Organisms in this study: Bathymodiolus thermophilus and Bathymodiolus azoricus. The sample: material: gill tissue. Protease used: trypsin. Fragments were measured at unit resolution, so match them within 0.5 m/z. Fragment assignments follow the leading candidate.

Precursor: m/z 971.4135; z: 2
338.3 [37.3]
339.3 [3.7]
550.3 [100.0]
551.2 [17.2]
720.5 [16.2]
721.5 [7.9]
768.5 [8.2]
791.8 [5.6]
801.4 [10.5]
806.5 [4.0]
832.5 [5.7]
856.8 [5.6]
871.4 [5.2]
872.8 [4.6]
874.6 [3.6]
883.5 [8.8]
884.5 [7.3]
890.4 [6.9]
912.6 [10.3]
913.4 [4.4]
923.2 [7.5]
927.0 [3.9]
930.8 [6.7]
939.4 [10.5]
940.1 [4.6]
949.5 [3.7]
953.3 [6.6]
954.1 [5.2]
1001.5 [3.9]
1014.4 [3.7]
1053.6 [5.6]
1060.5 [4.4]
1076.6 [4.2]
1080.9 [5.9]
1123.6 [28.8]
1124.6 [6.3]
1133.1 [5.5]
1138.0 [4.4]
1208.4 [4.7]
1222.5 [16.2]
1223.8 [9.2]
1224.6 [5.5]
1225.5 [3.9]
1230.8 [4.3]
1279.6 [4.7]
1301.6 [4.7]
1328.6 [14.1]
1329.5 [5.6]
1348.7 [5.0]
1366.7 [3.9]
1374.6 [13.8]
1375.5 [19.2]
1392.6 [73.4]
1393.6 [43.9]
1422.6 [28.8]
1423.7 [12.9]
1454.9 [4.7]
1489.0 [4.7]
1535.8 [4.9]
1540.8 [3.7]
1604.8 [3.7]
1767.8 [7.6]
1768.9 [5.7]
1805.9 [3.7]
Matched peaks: 338.3 [y2] | 550.3 [y4] | 720.5 [y6] | 883.5 [y7] | 1014.4 [y8] | 1422.6 [y12] | 1535.8 [y13] | 768.5 [y13(2+)] | 832.5 [y14(2+)] | 1222.5 [b10] | 1279.6 [b11] | 1392.6 [b12] | 1604.8 [b14] | 1767.8 [b15] | 1374.6 [b12-H2O] | 1375.5 [b12-NH3] | 551.2 [y4+i] | 721.5 [y6+i] | 1393.6 [b12+i] | 1423.7 [y12+i] | 1768.9 [b15+i]
Suggested sequence: YDQLGGM(+15.99)M(+15.99)MYGIPDYR
Confidence in the match: low, 55%
Alternatives: YDQLGGMM(+15.99)M(+15.99)YGIPDYR (very low, 25%); YDQLGGM(+15.99)MM(+15.99)YGIPDYR (very low, 20%)
The peaks do not settle the modification site.